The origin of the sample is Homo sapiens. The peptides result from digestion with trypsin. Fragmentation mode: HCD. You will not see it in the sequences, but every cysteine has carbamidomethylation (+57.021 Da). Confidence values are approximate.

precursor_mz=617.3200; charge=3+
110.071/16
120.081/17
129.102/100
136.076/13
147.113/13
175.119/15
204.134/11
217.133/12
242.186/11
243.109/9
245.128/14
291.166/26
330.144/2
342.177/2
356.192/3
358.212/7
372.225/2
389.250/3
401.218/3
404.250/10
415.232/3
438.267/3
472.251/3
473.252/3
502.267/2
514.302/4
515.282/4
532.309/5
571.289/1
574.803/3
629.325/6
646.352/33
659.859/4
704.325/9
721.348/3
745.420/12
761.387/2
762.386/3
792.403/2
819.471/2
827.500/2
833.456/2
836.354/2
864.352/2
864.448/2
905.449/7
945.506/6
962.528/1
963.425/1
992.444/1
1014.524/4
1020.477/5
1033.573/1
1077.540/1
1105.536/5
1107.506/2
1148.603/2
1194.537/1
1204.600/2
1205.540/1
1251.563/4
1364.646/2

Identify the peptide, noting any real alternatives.
LKPFLGSSDCVNQISGK
Estimated confidence: 0.99

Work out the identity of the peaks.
{"immonium F": 120.08, "y1-H2O": 129.10, "y1": 147.11, "y2": 204.13, "internal-PF-CO": 217.13, "b2": 242.19, "internal-NQ": 243.11, "internal-PF": 245.13, "y3": 291.17, "internal-VNQ": 342.18, "internal-NQI": 356.19, "internal-PFL": 358.21, "b7^2+": 372.23, "y4": 404.25, "internal-PFLG": 415.23, "b9^2+": 473.25, "internal-PFLGS": 502.27, "y5-H2O": 514.30, "y5-NH3": 515.28, "y5": 532.31, "y6-NH3": 629.33, "y6": 646.35, "y7": 745.42, "y8": 905.45, "b9": 945.51, "y9": 1020.48, "a10": 1077.54, "b10": 1105.54, "y10": 1107.51, "y11": 1194.54, "b11": 1204.60, "y12": 1251.56, "y13": 1364.65}

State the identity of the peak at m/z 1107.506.
That peak, m/z 1107.506, is y10: the last 10 residues (SDCVNQISGK), charge 1+.

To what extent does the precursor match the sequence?
The computed m/z is 617.3207; the error is therefore -1.2 ppm.

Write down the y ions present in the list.
y1, y2, y3, y4, y5, y6, y7, y8, y9, y10, y11, y12 and y13.

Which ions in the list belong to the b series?
b2, b7, b9, b10 and b11.